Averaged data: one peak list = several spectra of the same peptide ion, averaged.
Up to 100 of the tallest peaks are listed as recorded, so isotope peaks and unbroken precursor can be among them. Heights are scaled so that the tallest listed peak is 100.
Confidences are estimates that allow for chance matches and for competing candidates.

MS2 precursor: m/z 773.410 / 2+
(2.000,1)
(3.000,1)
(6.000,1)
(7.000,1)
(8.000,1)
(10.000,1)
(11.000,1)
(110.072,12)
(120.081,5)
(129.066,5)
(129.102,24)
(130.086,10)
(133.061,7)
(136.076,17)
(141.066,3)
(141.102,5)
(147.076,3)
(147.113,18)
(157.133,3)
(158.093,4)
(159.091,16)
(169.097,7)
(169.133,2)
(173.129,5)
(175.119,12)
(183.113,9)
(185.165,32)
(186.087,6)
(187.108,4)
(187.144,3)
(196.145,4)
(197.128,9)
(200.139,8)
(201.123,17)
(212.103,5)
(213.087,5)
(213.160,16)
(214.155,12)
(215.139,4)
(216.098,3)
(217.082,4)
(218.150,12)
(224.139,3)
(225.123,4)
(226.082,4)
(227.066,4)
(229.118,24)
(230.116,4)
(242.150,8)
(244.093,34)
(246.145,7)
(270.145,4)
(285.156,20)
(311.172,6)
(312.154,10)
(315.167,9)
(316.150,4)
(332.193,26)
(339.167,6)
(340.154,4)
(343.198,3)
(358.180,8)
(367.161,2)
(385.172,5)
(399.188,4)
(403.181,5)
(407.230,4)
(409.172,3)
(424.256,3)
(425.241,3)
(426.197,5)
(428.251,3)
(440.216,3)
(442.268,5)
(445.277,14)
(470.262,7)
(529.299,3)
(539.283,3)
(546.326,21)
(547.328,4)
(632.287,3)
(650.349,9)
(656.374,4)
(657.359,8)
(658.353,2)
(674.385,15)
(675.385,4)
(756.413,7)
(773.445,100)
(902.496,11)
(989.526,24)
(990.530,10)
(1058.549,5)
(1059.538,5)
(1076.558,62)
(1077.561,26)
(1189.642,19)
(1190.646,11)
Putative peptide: IDQLSSD[+14.0157]VQTLNAK
Match confidence: high, 99%
Calculated monoisotopic mass: 1544.8046 Da; Explained intensity: 58%; From protein: Major outer membrane lipoprotein Lpp (lpp, P69776); Location: 27-40
Identified fragments:
1076.558: y10
244.093: internal DQ
1077.561: y10 M+1
332.193: y3
989.526: y9
229.118: b2
129.102: y1-H2O
546.326: y5
1189.642: y11
147.113: y1
201.123: a2
674.385: y6
445.277: y4
214.155: internal QL-CO
218.150: y2
1190.646: y11 M+1
902.496: y8
130.086: y1-NH3
990.530: y9 M+1
315.167: y3-NH3
650.349: y12-H2O^2+
197.128: internal TL-H2O
200.139: y2-H2O
657.359: y6-NH3
242.150: internal QL
470.262: b4
186.087: internal NA
339.167: b3-H2O
1059.538: y10-NH3
1058.549: y10-H2O
442.268: a4
403.181: internal SSD[+14.0157]V
212.103: internal QT-H2O
230.116: internal QT
675.385: y6 M+1
547.328: y5 M+1
656.374: y6-H2O
340.154: b3-NH3
215.139: internal TL
217.082: internal SD[+14.0157]
158.093: internal NA-CO
316.150: internal SD[+14.0157]V
343.198: internal QTL
539.283: b5-H2O
187.144: internal TL-CO
529.299: y5-NH3
428.251: y4-NH3
216.098: internal DQ-CO
658.353: y6-NH3 M+1

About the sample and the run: The biological source of the sample is Escherichia coli. Fragmentation was done with HCD.